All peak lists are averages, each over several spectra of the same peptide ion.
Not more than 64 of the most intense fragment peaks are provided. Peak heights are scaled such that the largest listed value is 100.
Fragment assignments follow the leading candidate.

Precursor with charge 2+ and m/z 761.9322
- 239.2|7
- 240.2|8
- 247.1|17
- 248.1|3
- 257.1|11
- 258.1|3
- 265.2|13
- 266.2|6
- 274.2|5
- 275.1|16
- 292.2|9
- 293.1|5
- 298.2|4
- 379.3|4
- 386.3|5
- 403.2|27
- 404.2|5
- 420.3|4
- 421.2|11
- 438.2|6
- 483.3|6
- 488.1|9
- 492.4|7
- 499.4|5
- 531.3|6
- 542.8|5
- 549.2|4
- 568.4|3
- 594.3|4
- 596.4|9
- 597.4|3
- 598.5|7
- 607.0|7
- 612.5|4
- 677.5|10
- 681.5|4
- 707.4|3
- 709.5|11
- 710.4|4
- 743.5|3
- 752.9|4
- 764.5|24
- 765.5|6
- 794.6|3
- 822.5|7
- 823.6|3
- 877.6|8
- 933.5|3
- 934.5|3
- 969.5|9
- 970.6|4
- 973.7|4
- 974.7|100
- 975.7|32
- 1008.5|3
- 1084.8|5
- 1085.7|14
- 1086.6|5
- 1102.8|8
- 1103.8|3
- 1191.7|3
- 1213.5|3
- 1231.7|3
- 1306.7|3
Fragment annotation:
m/z 266.2: y2+
m/z 379.3: y3+
m/z 492.4: y4+
m/z 677.5: y6+
m/z 764.5: y7+
m/z 877.6: y8+
m/z 974.7: y9+
m/z 488.1: y9++
m/z 1102.8: y10+
m/z 421.2: b3+
m/z 549.2: b4+
m/z 1084.8: y10-H2O+
m/z 1085.7: y10-NH3+
m/z 275.1: b2-H2O+
m/z 403.2: b3-H2O+
m/z 531.3: b4-H2O+
m/z 265.2: a2+
m/z 765.5: y7+ iso1
m/z 975.7: y9+ iso1
m/z 1086.6: y10-NH3+ iso1
m/z 1103.8: y10+ iso1
Match: EYQQPISGQLLL[Label:13C(6)]K (99%)
Modified residues: a heavy SILAC label on L12 | Protein match: D-serine dehydratase (dsdA, P00926) | Location: 94-106 | Order taken from the database: E1-Q3, G8-Q9, L12-K13

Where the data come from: The sample was obtained from Escherichia coli. Fragmentation = HCD. Fragments were measured at unit resolution, so match them within 0.5 m/z.